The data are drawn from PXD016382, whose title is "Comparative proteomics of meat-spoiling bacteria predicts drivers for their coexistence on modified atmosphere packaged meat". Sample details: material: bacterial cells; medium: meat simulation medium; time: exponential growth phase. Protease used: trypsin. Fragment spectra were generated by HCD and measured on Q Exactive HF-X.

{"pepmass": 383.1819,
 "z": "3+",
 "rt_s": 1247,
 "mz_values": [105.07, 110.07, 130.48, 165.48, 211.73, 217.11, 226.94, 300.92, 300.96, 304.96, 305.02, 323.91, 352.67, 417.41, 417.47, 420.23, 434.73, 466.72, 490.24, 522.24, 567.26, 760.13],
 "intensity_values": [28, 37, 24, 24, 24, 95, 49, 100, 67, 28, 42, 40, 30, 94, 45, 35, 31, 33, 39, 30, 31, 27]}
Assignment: SQLDHM(+15.99)SASR
Estimated confidence: 0.90
Elemental formula: C44H74N16O18S
Mass error: +13.1 ppm
Explained intensity: 17%
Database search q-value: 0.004
Neutral mass: 1146.524 Da
Order not fixed by the main ion series: S1-Q2, L3-H5, S7-R10
Peak labels:
mz,ion
110.07,immonium H
420.23,y4
466.72,y8++
522.24,y9-NH3++
567.26,y5